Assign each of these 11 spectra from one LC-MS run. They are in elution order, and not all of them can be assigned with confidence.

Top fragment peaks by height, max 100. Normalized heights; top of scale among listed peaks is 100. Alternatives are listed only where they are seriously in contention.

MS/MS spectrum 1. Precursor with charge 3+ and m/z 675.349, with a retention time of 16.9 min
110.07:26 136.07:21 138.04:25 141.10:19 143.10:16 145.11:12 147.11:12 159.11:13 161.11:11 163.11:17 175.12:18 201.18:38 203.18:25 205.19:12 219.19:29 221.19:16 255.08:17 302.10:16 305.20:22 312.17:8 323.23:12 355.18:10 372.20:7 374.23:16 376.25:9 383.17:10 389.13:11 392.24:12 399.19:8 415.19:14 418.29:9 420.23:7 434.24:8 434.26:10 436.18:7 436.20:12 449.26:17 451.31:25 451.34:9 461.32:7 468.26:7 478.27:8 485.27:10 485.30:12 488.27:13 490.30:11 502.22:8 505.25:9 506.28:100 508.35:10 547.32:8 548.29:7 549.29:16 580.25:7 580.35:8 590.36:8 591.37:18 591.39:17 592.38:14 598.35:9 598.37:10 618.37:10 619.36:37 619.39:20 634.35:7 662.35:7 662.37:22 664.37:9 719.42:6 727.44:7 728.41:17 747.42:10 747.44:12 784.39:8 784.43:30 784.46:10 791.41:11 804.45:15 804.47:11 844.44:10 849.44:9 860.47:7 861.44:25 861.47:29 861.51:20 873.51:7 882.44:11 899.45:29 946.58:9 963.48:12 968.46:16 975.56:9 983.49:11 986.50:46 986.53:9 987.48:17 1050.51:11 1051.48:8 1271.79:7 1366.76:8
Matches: {"[+304.2054]-SGGIQGGISN[+0.9840]GEIINM[+15.9949]R": "85%"}
Intensity explained: 26%
Fragment ions:
y_1: 175.12
y_3: 436.20
y_4: 549.29
y_5: 662.37
y_6: 791.41
y_9: 1050.51
b_1: 392.24
b_2: 449.26
b_3: 506.28
b_4: 619.36
b_5: 747.42
b_6: 804.45
b_7: 861.47
y_8-CH4SO: 899.45
b_3-H2O: 488.27
b_7-NH3: 844.44
int. SN[+0.9840]GE: 389.13

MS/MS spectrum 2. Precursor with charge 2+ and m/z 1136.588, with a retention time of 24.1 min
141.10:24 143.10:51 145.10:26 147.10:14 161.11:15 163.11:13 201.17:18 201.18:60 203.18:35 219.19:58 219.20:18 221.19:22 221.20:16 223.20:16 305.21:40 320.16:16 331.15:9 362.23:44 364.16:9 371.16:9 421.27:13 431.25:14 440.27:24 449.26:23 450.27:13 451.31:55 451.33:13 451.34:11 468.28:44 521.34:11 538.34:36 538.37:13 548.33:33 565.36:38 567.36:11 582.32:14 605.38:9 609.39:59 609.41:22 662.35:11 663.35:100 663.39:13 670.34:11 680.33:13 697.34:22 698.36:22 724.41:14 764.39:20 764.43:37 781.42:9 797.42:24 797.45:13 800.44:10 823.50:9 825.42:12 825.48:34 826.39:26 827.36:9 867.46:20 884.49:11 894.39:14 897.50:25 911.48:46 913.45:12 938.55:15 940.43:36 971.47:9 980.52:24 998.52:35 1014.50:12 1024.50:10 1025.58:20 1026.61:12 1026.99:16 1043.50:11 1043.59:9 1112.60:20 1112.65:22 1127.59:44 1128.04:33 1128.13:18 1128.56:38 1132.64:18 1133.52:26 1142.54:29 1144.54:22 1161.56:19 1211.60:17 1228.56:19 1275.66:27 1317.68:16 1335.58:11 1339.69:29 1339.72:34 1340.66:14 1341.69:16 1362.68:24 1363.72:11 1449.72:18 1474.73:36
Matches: {"[+304.2054]-YNDENTVSFVTMNK[+304.2054] as its M+2 isotope": "98%"}
Intensity explained: 18%
Fragment ions:
y_1: 451.31
y_2: 565.36
y_4: 797.45
y_6: 1043.59
b_1: 468.28
b_2: 582.32
b_3: 697.34
b_4: 826.39
b_5: 940.43
y_2-NH3: 548.33
y_6-H2O: 1025.58
y_7-H2O: 1112.60
b_3-NH3: 680.33
a_1: 440.27
intact tag: 305.21

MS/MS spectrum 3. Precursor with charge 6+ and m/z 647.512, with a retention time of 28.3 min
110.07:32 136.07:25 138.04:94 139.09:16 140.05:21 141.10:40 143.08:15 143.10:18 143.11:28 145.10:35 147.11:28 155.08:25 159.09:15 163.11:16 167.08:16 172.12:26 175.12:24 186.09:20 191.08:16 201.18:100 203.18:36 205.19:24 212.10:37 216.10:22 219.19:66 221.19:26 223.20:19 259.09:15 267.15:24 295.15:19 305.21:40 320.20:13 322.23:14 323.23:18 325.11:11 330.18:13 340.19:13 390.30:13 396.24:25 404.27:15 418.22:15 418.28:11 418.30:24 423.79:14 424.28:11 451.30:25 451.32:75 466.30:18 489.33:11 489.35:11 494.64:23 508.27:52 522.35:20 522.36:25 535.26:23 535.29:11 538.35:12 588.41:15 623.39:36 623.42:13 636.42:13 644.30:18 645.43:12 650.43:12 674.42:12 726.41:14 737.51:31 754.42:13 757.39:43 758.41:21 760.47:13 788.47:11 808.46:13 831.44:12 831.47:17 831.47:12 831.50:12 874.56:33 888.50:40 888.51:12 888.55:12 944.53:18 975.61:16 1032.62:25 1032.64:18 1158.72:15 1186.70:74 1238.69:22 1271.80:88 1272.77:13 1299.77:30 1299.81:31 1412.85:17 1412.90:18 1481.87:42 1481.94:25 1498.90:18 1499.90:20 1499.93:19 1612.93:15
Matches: {"[+304.2054]-K[+304.2054]HTGPGILSM[+15.9949]ANAGQNTNGSQFFIC[+57.0215]TAK[+304.2054] as its M+1 isotope": "30%", "[+304.2054]-K[+304.2054]HTGPGILSM[+15.9949]ANAGQNTN[+0.9840]GSQFFIC[+57.0215]TAK[+304.2054]": "15%"}
The 1 Da shift has two readings: isotope or deamidation.
Fragment ions (top candidate):
y_1: 451.32
y_2: 522.36
y_3: 623.39
b_1: 737.51
b_2: 874.56
b_3: 975.61
b_4: 1032.64
b_6: 1186.70
b_6 3+: 396.24
b_7: 1299.81
b_8: 1412.90
b_9: 1499.93
a_6: 1158.72
a_7: 1271.80
imm H: 110.07

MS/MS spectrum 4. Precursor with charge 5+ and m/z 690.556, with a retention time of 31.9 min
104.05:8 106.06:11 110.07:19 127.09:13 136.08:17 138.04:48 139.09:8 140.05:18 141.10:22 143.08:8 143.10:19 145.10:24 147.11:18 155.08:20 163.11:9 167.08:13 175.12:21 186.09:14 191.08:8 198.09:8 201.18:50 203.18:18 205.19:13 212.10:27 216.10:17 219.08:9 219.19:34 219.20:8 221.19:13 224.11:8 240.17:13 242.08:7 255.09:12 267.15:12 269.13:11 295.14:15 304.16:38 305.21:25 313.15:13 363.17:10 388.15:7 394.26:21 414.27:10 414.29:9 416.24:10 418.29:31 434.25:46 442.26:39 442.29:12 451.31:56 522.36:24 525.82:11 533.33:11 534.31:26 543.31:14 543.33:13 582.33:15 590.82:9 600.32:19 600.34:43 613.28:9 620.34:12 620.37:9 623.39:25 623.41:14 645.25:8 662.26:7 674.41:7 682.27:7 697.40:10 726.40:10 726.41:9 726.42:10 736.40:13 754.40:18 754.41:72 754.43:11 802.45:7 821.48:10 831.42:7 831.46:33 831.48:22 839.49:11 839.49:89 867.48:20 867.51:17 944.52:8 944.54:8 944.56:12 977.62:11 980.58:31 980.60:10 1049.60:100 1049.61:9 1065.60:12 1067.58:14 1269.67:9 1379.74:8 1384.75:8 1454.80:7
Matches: {"[+304.2054]-HTGPGILSM[+15.9949]ANAGQNTNGSQFFIC[+57.0215]TAK[+304.2054] as its M+2 isotope": "55%", "[+304.2054]-HTGPGILSM[+15.9949]ANAGQNTN[+0.9840]GSQFFIC[+57.0215]TAK[+304.2054] as its M+1 isotope": "20%", "[+304.2054]-HTGPGILSM[+15.9949]AN[+0.9840]AGQNTNGSQFFIC[+57.0215]TAK[+304.2054] as its M+1 isotope": "5%"}
The 1 Da shift has two readings: isotope or deamidation.
Fragment ions (top candidate):
y_1: 451.31
y_2: 522.36
y_3: 623.41
b_1: 442.26
b_2: 543.33
b_3: 600.34
b_4: 697.40
b_5: 754.41
b_6: 867.51
b_6 2+: 434.25
b_7: 980.58
b_8 2+: 534.31
b_3-H2O: 582.33
b_5-H2O: 736.40
b_8-H2O: 1049.60
a_5: 726.42
int. GPG: 212.10
int. TGPG: 313.15
int. SQF: 363.17
imm M: 104.05
imm H: 110.07
intact tag: 305.21

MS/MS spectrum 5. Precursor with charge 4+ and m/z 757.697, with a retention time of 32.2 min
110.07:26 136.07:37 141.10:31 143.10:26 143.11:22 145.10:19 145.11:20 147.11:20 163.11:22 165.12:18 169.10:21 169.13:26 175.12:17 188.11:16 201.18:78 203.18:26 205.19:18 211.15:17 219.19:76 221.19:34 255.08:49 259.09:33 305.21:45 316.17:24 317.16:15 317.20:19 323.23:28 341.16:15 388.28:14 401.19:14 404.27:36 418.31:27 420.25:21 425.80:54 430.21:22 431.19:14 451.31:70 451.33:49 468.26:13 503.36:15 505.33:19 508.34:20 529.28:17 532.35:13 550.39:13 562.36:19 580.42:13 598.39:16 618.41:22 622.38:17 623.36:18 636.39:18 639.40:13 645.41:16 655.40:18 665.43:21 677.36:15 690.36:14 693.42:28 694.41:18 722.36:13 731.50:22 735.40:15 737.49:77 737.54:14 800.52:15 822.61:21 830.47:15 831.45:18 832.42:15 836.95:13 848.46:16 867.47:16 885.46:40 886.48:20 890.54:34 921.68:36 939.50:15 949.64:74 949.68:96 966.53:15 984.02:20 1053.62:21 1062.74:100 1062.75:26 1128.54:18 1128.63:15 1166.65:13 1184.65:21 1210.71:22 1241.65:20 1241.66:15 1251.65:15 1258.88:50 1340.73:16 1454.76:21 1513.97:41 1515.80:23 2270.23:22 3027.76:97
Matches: {"[+304.2054]-K[+304.2054]LVLPVPAFNVIN[-17.0265]GGSHAGNK[+304.2054]": "55%", "[+304.2054]-K[+304.2054]LVLPVPAFN[-17.0265]VINGGSHAGNK[+304.2054]": "10%"}
Localization is not certain.
Fragment ions (top candidate):
y_3: 622.38
y_4: 693.42
y_5: 830.47
y_10: 1241.65
y_11: 1340.73
y_12: 1454.76
y_14 2+: 836.95
y_15 2+: 885.46
b_2 2+: 425.80
b_3: 949.68
b_4: 1062.75
b_6: 1258.88
a_2: 822.61
a_3: 921.68
intact tag: 305.21

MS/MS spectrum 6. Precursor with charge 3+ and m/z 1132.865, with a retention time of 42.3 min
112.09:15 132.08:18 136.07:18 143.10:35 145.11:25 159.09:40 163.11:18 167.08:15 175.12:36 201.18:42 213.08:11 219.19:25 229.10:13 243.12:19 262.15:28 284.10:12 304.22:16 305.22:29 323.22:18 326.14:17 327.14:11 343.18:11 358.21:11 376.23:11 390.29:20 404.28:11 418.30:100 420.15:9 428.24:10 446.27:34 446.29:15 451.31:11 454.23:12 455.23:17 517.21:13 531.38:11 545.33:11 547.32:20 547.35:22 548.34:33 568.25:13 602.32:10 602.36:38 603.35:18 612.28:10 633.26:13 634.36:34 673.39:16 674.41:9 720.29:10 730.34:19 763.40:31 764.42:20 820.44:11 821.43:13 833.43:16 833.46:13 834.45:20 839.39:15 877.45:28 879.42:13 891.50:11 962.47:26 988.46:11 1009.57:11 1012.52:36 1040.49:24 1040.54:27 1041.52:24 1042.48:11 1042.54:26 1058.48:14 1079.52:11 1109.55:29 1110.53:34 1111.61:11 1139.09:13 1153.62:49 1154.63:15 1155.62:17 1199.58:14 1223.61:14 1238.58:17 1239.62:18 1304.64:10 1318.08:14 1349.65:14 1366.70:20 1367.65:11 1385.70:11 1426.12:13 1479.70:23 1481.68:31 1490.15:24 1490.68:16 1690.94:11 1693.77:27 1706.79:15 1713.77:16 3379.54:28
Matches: {"[+304.2054]-IESEGGYIETWNPNNQEFEC[+57.0215]AGVALSR + a sodium ion in place of a proton (+21.982 Da) (site open)": "45%", "[+304.2054]-LESEGGYIETWNPNNQEFEC[+57.0215]AGVALSR + a sodium ion in place of a proton (+21.982 Da) (site open)": "45%"}
I/L variants: identical fragment masses.
Fragment ions (top candidate):
y_1: 175.12
y_2: 262.15
y_4: 446.27
y_5: 545.33
y_6: 602.36
y_7: 673.39
y_8: 833.43
y_9: 962.47
y_10: 1109.55
y_15: 1713.77
y_26 2+: 1490.15
b_1: 418.30
b_2: 547.35
b_3: 634.36
b_4: 763.40
b_5: 820.44
b_6: 877.45
b_8: 1153.62
y_3-NH3: 358.21
a_1: 390.29
imm R-NH3: 112.09
imm Y: 136.07
imm W: 159.09
intact tag: 305.22

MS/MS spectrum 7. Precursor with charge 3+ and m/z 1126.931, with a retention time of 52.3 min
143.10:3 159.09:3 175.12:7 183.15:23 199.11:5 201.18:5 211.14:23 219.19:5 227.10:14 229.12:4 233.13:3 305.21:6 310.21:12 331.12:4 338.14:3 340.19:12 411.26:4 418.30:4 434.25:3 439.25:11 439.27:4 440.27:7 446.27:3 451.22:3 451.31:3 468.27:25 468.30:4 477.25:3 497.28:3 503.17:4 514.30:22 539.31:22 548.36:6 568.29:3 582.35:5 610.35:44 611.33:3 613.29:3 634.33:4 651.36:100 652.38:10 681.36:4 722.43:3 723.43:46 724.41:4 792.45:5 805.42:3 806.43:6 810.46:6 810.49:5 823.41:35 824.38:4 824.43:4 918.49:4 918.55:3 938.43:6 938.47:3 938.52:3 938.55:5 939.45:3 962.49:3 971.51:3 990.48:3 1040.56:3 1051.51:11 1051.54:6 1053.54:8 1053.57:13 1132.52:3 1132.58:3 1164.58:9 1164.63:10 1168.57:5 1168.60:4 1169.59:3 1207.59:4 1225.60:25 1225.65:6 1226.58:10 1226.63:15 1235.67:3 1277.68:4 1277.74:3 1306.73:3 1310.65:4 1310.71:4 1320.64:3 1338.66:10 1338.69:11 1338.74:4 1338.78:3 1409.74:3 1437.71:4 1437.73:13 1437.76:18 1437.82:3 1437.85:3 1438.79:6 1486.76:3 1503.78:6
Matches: {"[+304.2054]-YAAISQDN[+0.9840]GLVPIVEPEILLDGDHPIER": "98%"}
Intensity explained: 63%
Fragment ions:
y_1: 175.12
y_4: 514.30
y_5: 651.36
y_7: 823.41
y_8: 938.43
y_9: 1051.51
y_10: 1164.58
y_11: 1277.68
y_13: 1503.78
y_17 2+: 971.51
b_1: 468.27
b_2: 539.31
b_3: 610.35
b_4: 723.43
b_5: 810.46
b_6: 938.52
b_7: 1053.54
b_8: 1168.57
b_9: 1225.60
b_10: 1338.69
b_11: 1437.76
y_4-NH3: 497.28
y_5-NH3: 634.33
y_13-NH3: 1486.76
b_5-H2O: 792.45
b_9-H2O: 1207.59
a_3: 582.35
int. PI-CO: 183.15
int. EP-CO: 199.11
int. PI: 211.14
int. EP: 227.10
int. VE: 229.12
int. LVP: 310.21
int. SQD: 331.12
int. PEI: 340.19

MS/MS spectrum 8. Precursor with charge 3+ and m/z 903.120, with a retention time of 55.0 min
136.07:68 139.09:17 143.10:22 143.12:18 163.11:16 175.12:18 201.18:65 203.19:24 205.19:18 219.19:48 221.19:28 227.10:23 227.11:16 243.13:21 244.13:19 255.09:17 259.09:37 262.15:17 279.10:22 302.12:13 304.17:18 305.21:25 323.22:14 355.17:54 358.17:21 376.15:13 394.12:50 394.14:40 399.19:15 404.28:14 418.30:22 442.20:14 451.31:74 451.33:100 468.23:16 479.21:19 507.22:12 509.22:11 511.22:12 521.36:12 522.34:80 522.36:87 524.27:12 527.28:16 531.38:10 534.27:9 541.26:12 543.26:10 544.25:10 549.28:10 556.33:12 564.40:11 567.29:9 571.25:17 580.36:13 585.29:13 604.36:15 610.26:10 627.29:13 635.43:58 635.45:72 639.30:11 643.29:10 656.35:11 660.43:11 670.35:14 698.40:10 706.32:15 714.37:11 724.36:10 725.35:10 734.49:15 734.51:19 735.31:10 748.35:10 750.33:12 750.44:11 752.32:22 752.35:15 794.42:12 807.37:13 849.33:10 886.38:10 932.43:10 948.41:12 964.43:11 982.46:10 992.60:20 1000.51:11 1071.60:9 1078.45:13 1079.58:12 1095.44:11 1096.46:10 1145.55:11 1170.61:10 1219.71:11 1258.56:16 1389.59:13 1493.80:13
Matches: {"YDDLPEQSFYMVGGIEEVIAK[+304.2054]": "99%"}
Intensity explained: 24%
Fragment ions:
y_1: 451.33
y_2: 522.36
y_3: 635.43
y_4: 734.51
y_6: 992.60
y_9: 1219.71
b_2: 279.10
b_3: 394.12
b_4: 507.22
b_8: 948.41
b_10: 1258.56
b_11: 1389.59
b_9-NH3: 1078.45
imm Y: 136.07

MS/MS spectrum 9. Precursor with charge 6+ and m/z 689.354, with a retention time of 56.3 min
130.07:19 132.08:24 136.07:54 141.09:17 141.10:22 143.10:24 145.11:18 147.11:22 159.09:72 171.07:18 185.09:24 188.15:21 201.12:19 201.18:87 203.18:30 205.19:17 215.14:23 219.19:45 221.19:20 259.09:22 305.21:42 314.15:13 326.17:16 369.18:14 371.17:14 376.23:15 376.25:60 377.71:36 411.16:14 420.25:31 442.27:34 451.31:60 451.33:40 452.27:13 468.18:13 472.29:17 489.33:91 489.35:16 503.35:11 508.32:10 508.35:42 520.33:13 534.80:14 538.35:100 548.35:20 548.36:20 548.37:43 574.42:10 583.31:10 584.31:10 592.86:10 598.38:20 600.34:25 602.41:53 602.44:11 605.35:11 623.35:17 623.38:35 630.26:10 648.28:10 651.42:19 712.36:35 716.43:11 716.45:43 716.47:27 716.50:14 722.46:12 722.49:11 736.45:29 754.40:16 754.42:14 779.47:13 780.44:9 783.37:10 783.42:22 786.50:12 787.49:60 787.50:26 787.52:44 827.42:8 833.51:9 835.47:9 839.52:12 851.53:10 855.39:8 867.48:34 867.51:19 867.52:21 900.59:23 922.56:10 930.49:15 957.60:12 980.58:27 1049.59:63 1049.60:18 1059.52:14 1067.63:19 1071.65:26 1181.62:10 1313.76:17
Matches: {"[+304.2054]-HTGPGLLSMANAGPDTN[+0.9840]GSQFFITTVTTSWLDGK[+304.2054]": "65%", "[+304.2054]-HTGPGLLSMANAGPDTNGSQFFITTVTTSWLDGK[+304.2054] as its M+1 isotope": "15%", "[+304.2054]-HTGPGLLSMAN[+0.9840]AGPDTNGSQFFITTVTTSWLDGK[+304.2054]": "10%"}
The 1 Da shift has two readings: isotope or deamidation.
Fragment ions (top candidate):
y_1: 451.33
y_2: 508.35
y_3: 623.38
y_4: 736.45
b_1: 442.27
b_3: 600.34
b_5: 754.42
b_5 2+: 377.71
b_6: 867.51
b_7: 980.58
b_8: 1067.63
y_3-H2O: 605.35
b_8-H2O: 1049.60
imm W: 159.09
intact tag: 305.21

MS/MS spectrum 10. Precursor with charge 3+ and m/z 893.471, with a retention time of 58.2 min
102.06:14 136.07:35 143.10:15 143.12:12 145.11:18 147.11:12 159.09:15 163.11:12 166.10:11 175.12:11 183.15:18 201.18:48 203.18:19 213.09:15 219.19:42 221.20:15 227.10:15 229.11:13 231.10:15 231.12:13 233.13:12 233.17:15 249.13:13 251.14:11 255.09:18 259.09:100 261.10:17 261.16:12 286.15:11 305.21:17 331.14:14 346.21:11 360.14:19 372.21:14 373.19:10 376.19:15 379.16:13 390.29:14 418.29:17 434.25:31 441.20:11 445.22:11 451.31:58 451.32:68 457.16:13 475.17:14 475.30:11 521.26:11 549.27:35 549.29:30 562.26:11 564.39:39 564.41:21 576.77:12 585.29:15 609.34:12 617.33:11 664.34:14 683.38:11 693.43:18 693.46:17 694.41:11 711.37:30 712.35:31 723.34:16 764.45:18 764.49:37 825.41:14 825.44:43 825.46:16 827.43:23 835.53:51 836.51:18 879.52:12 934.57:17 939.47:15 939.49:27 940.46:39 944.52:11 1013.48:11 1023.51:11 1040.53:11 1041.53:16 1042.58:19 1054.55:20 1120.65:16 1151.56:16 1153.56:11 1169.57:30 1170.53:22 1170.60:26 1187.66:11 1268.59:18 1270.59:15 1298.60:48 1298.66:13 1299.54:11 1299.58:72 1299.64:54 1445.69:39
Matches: {"[+304.2054]-EN[+0.9840]YLNTEEFIDAVAAELK[+304.2054]": "98%"}
Intensity explained: 28%
Fragment ions:
y_1: 451.32
y_2: 564.41
y_3: 693.46
y_4: 764.49
y_5: 835.53
y_8: 1120.65
b_1: 434.25
b_2: 549.29
b_3: 712.35
b_4: 825.44
b_5: 939.47
b_6: 1040.53
b_7: 1169.57
b_8: 1298.60
b_9: 1445.69
b_6-NH3: 1023.51
b_7-H2O: 1151.56
int. TEE: 360.14
imm E: 102.06
imm Y: 136.07
intact tag: 305.21

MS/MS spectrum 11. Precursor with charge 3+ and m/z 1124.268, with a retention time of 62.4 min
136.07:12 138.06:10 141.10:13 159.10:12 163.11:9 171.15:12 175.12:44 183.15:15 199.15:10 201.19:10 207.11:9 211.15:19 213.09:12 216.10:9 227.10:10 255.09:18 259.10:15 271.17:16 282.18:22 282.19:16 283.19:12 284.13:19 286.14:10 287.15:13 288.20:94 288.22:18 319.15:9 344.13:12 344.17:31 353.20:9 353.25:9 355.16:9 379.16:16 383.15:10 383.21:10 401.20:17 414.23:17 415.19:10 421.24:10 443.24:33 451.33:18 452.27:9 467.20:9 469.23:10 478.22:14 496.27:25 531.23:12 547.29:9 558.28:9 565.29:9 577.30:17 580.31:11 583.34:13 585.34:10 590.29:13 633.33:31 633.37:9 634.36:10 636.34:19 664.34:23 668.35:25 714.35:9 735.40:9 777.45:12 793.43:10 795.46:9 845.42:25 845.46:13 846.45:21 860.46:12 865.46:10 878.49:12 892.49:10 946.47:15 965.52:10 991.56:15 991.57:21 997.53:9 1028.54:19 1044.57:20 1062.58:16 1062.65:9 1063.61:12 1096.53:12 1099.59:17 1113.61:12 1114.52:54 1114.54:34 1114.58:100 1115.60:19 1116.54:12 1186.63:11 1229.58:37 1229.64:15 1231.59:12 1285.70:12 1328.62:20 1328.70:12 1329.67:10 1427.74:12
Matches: {"VVSQYSTLLAPLAVDSVLSVVDPATPDMVDLR": "90%"}
Intensity explained: 30%
Fragment ions:
y_1: 175.12
y_2: 288.20
y_5: 633.33
y_7: 845.42
y_8: 946.47
y_10: 1114.54
y_11: 1229.58
y_13: 1427.74
y_13 2+: 714.35
b_2: 199.15
b_4: 414.23
b_5: 577.30
b_9: 991.56
b_10: 1062.58
y_2-NH3: 271.17
y_10-H2O: 1096.53
b_8-H2O: 860.46
b_10-H2O: 1044.57
a_2: 171.15
int. PDM: 344.13
int. SQY: 379.16
int. VDSV: 401.20
imm Y: 136.07

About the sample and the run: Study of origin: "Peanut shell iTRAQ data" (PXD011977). Biological source: Arachis hypogaea. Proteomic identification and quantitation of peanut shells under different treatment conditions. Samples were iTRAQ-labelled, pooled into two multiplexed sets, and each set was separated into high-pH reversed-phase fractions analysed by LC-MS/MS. Conditions of this sample: run type: fraction series; material: shell; extract: high-pH reversed-phase peptide fraction; itraq channels: mixed treatment conditions. Digested with trypsin. MS/MS acquired on TripleTOF 5600.